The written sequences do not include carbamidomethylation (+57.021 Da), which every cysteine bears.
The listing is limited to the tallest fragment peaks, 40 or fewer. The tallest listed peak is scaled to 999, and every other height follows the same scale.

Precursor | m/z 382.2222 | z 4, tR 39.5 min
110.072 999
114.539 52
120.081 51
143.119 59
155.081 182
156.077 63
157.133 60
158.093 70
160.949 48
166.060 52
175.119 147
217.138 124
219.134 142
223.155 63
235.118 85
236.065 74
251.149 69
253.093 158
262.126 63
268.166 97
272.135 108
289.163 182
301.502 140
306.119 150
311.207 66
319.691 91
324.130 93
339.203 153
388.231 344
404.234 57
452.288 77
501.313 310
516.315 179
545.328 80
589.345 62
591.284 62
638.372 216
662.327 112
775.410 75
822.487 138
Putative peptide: LADHPGIALHLVGGR
Assignment confidence: confident
Chemical formula: C68H112N22O18
Error: +4.7 ppm
Share of listed intensity explained: 73%
Bonds covered: 9 of 14
Precursor neutral mass: 1524.860 Da
Residues whose order the peaks leave open: L1-H4, P5-G6
Interpreted peaks:
175.119  y1
289.163  y3
388.231  y4
501.313  y5
638.372  y6
319.691  y6^2
822.487  y8
545.328  y11^2
591.284  b6
775.410  b8
158.093  y1-NH3
272.135  y3-NH3
157.133  a2
155.081  internal PG
223.155  internal LH-CO
235.118  internal HP
251.149  internal LH
253.093  internal DH
268.166  internal PGI
324.130  internal ADH
339.203  internal PGIA
452.288  internal PGIAL
589.345  internal PGIALH
110.072  imm. H

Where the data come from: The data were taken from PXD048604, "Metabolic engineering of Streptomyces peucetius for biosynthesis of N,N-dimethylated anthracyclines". Organism: Streptomyces peucetius subsp. caesius. Proteolysis: trypsin. Mass spectrometer Q Exactive HF, fragmentation HCD.